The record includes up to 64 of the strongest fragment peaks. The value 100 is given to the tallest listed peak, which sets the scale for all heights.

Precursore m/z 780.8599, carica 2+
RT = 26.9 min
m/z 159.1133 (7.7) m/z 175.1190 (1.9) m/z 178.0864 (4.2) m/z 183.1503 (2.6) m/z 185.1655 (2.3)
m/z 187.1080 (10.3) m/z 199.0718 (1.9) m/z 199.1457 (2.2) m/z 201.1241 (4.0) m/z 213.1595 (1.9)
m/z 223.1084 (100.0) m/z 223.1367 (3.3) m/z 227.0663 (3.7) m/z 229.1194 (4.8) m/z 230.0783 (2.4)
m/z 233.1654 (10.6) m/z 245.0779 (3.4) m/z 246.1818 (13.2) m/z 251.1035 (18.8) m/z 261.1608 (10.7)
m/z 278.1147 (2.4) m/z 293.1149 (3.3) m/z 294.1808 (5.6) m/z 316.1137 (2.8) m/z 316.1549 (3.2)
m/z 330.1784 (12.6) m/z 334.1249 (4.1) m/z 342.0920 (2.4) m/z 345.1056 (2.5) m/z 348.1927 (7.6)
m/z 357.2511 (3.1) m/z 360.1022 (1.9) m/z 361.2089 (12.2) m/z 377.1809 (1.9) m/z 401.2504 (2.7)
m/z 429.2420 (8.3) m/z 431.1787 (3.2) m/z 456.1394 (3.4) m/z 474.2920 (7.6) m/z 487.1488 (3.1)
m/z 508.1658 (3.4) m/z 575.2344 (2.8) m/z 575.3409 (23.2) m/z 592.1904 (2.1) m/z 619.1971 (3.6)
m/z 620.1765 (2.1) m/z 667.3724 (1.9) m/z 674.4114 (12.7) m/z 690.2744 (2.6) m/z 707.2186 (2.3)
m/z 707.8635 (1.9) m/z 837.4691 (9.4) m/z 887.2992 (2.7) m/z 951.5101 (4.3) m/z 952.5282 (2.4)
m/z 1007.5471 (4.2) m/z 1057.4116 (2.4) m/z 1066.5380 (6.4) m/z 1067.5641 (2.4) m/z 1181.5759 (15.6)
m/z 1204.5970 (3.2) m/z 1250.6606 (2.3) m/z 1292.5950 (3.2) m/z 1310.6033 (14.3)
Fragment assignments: y2 +VK at 246.1818; y3 +D at 361.2089; y4 +I at 474.2920; y5 +T at 575.3409; y6 +V at 674.4114; y7 +Y at 837.4691; y8 +N at 951.5101; y9 +D at 1066.5380; y10 +D at 1181.5759; y11 +E at 1310.6033; b2 +SY at 251.1035; b7 at 887.2992; y11-H2O at 1292.5950; b5-H2O at 592.1904; b6-NH3 at 707.2186; a2 at 223.1084; int VT at 201.1241; int ED-H2O at 227.0663; int ID at 229.1194; int DN at 230.0783; int ED at 245.0779; int NY at 278.1147; int YE at 293.1149; int EDD-H2O at 342.0920; int DDN at 345.1056; int EDD at 360.1022; int NYV at 377.1809; int DDNY at 508.1658
Best match: SYEDDNYVTIDVK, confident, 99%
Mods: none
Molecular formula: C68H101N15O27
Monoisotopic mass: 1559.6991 Da
Error: +3.9 ppm
Share of listed intensity explained: 65%
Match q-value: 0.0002
Stretches of unproven order: S1-Y2, V12-K13

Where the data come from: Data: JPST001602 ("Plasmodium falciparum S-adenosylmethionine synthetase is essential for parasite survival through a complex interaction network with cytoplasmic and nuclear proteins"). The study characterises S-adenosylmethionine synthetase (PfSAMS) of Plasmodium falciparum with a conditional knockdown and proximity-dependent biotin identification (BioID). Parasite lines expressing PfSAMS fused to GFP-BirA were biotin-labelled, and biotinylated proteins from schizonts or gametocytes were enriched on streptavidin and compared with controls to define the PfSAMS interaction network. Recorded for this sample: organism: Plasmodium falciparum; strain: NF54; extract: streptavidin pull-down of biotinylated proteins; method: nanoLC-MS/MS Orbitrap Exploris 480 DDA positive mode. The peptides come from proteins digested with trypsin. The data were collected using HCD fragmentation.